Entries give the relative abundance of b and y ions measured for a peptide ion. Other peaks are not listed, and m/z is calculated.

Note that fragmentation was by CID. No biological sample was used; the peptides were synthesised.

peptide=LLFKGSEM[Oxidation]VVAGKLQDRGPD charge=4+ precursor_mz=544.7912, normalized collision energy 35
227.175:30 [b2] 385.875:30 [y11+++] 418.898:10 [y12+++] 461.739:70 [b8++]
464.746:20 [y8++] 467.910:40 [y13+++] 493.257:80 [y9++] 497.286:60 [b14+++]
502.339:30 [b4] 511.273:110 [b9++] 528.775:280 [y10++] 559.360:10 [b5]
560.807:10 [b10++] 578.309:230 [y11++] 596.326:10 [b11++] 601.640:40 [y17+++]
627.844:50 [y12++] 650.663:999 [y18+++] 687.306:20 [y6] 688.884:90 [b13++]
701.361:40 [y13++] 775.435:10 [b7] 837.909:20 [y16++] 922.470:30 [b8]
1021.539:20 [b9]

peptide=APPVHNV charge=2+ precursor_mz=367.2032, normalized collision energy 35
169.097:300 [b2] 232.129:10 [y2] 283.158:100 [y5++] 308.664:10 [b6++]
331.685:280 [y6++] 468.257:10 [y4] 565.309:999 [y5]

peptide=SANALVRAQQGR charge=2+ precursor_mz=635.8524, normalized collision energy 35
232.140:98 [y2] 273.119:196 [b3] 344.156:450 [b4] 358.202:59 [y6++]
360.199:196 [y3] 392.227:39 [b8++] 407.736:78 [y7++] 457.241:313 [b5]
464.278:98 [y8++] 488.258:313 [y4] 499.796:274 [y9++] 520.286:39 [b10++]
548.797:313 [b11++] 556.309:98 [b6] 556.818:235 [y10++] 559.295:999 [y5]
592.336:118 [y11++] 712.410:450 [b7] 715.396:78 [y6] 783.447:235 [b8]
814.464:78 [y7] 911.506:803 [b9] 927.548:39 [y8] 998.585:39 [y9]
1039.564:313 [b10] 1096.586:627 [b11] 1112.628:39 [y10]

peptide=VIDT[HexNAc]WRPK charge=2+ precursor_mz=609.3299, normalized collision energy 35
213.160:290 [b2] 244.166:470 [y2] 328.187:420 [b3] 400.267:220 [y3]
445.740:769 [y5++] 503.254:779 [y6++] 536.277:60 [b7++] 559.796:280 [y7++]
586.346:729 [y4] 632.314:20 [b4] 818.393:20 [b5] 890.473:649 [y5]
974.494:799 [b6] 1005.500:999 [y6]

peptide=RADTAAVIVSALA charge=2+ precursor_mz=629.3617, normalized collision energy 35
203.139:20 [y2] 361.208:30 [y4] 399.727:20 [b8++] 449.261:50 [b9++]
460.277:30 [y5] 492.777:20 [b10++] 515.257:10 [b5] 528.296:150 [b11++]
573.361:80 [y6] 584.838:999 [b12++] 586.294:220 [b6] 685.363:90 [b7]
798.447:60 [b8] 897.515:70 [b9] 984.547:10 [b10] 1055.584:70 [b11]